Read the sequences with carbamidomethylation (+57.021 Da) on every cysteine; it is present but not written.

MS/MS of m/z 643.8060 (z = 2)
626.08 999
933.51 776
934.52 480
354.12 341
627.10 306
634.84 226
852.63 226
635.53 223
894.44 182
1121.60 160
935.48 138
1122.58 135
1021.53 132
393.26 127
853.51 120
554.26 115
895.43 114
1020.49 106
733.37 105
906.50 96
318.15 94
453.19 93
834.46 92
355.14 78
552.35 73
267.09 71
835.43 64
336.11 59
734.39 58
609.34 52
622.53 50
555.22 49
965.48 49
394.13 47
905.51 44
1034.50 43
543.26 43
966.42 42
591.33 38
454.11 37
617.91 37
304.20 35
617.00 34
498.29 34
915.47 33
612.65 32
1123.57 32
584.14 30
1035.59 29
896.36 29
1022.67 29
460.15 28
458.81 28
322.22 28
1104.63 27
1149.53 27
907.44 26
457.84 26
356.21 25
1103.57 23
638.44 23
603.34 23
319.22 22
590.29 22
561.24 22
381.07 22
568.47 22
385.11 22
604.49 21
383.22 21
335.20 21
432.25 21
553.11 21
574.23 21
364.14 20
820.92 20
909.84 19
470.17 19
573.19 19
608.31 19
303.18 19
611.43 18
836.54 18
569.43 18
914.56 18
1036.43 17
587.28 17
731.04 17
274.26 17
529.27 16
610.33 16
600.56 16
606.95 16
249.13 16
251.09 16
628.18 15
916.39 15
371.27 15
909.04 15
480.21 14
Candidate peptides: {"HIAAPNETVSTM[Oxidation]": "99%"}
Modified residues: oxidation on M12; Formula: C53H87N15O20S; Theoretical neutral mass: 1285.5973 Da; Share of listed intensity explained: 49%; Bond coverage: 8 of 11; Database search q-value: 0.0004; Protein match: Beta-ketoacyl-[acyl-carrier-protein] synthase III (fabH, P0A6R2); Precursor neutral mass: 1285.597 Da; Termini: one end was not made by the enzyme; Order taken from the database: I2-A3, P5-E7
Annotated peaks: 267.09: y2 | 304.20: b3-H2O | 322.22: b3 | 336.11: y3-H2O | 354.12: y3 | 355.14: y3 isotope | 393.26: b4 | 394.13: b4 isotope | 453.19: y4 | 454.11: y4 isotope | 554.26: y5 | 555.22: y5 isotope | 634.84: p-H2O++ | 733.37: b7 | 734.39: b7 isotope | 834.46: b8 | 894.44: y8 | 895.43: y8 isotope | 905.51: a9 | 915.47: b9-H2O | 933.51: b9 | 934.52: b9 isotope | 965.48: y9 | 1020.49: b10 | 1103.57: b11-H2O | 1104.63: b11-NH3 | 1121.60: b11 | 1122.58: b11 isotope | 1149.53: y11

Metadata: Sample origin: Escherichia coli. The sample: method: C18 nanoLC, Orbitrap Fusion Lumos, positive mode, DDA CID. Digestion was done with trypsin. Fragmented by CID. Low-resolution MS/MS; allow 0.5 m/z on fragment masses.